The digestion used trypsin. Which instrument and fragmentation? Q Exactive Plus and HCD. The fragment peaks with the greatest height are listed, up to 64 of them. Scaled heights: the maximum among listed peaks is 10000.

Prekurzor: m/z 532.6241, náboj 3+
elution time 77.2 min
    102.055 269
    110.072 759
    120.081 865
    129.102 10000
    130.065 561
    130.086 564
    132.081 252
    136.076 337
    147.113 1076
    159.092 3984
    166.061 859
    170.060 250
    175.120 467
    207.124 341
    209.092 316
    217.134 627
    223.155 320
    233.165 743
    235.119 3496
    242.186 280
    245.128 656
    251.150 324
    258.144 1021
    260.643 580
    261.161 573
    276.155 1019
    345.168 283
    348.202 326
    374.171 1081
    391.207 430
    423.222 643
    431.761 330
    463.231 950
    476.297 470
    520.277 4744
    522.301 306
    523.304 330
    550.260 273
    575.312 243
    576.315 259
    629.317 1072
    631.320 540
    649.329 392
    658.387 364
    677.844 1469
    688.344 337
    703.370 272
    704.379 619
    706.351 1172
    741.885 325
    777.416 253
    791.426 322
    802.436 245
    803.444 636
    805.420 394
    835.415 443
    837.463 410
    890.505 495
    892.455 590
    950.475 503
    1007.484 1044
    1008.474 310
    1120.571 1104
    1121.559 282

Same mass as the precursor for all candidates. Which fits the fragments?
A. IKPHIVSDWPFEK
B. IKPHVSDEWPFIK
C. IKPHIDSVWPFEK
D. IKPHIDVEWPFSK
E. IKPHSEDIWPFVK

Answer: C, IKPHIDSVWPFEK. Looking at matched b and y ions, we get 14 for A, 8 for B, 16 for C, 9 for D and 7 for E.

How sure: 99%
Ions assigned:
- 102.055: imm E
- 110.072: imm H
- 120.081: imm F
- 129.102: y(1)-H2O
- 130.086: y(1)-NH3
- 147.113: y(1)
- 159.092: imm W
- 207.124: int. PH-CO
- 217.134: int. PF-CO
- 223.155: int. HI-CO
- 235.119: int. PH
- 242.186: b(2)
- 245.128: int. PF
- 251.150: int. HI
- 258.144: y(2)-H2O
- 260.643: y(4)++
- 276.155: y(2)
- 345.168: y(5)-NH3++
- 348.202: int. PHI
- 374.171: int. PFE
- 423.222: y(3)
- 463.231: int. PHID
- 476.297: b(4)
- 520.277: y(4)
- 550.260: int. PHIDS
- 629.317: y(10)++
- 649.329: int. PHIDSV
- 677.844: y(11)++
- 688.344: y(5)-H2O
- 706.351: y(5)
- 741.885: y(12)++
- 805.420: y(6)
- 890.505: b(8)
- 892.455: y(7)
- 1007.484: y(8)
- 1120.571: y(9)